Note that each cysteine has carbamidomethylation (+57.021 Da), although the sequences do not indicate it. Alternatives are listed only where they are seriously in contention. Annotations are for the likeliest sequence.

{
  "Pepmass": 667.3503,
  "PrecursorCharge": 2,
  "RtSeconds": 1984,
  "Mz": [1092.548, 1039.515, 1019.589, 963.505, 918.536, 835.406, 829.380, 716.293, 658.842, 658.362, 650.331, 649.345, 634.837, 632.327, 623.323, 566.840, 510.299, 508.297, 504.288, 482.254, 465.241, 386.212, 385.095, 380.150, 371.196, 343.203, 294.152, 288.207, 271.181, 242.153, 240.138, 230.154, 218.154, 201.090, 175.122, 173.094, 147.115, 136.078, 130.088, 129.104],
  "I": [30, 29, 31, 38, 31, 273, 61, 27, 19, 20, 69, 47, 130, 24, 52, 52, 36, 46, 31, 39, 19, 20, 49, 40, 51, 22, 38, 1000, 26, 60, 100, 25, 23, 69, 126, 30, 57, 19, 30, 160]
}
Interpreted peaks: 175.122 (y_1 +R) | 508.297 (y_4 +YVA) | 623.323 (y_5 +D) | 835.406 (y_7 +PD) | 963.505 (y_8 +K) | 482.254 (y_8 2+) | 1092.548 (y_9 +E) | 242.153 (b_3 +AGI) | 371.196 (b_4 +E) | 343.203 (a_4) | 658.842 (precursor-NH3 2+) | 136.078 (imm(Y))
ID: AGIEKPDDYVAR 99%
PTMs: none | Error: +14.0 ppm | Backbone bonds with an ion: 6 of 11 | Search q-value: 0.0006

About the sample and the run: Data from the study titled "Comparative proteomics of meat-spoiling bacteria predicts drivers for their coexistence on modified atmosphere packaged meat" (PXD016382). Experimental condition: material: bacterial cells; medium: meat simulation medium; time: exponential growth phase. Proteolysis: trypsin. Fragmentation was carried out by HCD, with Q Exactive HF-X as the instrument.